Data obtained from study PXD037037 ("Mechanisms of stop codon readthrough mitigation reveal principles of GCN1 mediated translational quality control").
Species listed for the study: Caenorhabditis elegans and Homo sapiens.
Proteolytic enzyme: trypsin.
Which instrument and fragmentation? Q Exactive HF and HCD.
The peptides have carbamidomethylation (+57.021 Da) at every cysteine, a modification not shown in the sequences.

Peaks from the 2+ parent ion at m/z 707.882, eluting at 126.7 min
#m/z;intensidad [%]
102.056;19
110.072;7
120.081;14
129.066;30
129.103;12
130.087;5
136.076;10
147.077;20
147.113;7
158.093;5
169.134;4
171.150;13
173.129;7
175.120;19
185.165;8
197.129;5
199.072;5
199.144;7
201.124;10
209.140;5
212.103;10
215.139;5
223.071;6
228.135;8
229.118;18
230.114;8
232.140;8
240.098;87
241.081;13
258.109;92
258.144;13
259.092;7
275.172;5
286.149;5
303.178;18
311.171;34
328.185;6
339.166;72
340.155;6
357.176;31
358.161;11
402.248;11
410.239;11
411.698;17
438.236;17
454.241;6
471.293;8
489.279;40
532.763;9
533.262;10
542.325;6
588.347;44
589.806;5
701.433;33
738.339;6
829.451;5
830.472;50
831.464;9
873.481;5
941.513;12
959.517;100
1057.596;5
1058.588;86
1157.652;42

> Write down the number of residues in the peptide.
A total of 13 residues.

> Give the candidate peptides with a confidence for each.
1) EQVVEEIVSVAGR 99%

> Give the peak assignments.
y9 959.52
b2 258.11
b2-H2O 240.10
y10 1058.59
b3-H2O 339.17
y8 830.47
y6 588.35
y11 1157.65
y5 489.28
y7 701.43
b3 357.18
internal-AG 129.07
a1 102.06
y1 175.12
y3 303.18
internal-VE 229.12
b4-H2O 438.24
internal-SVA 258.14
b2-NH3 241.08
internal-VV-CO 171.15
y9-H2O 941.51
y4 402.25
internal-VEE 358.16
internal-VE-CO 201.12
internal-QV 228.14
y2 232.14
a2 230.11
internal-VV 199.14
internal-EE 259.09
b3-NH3 340.16
internal-VVE 328.19
y3-NH3 286.15
y1-NH3 158.09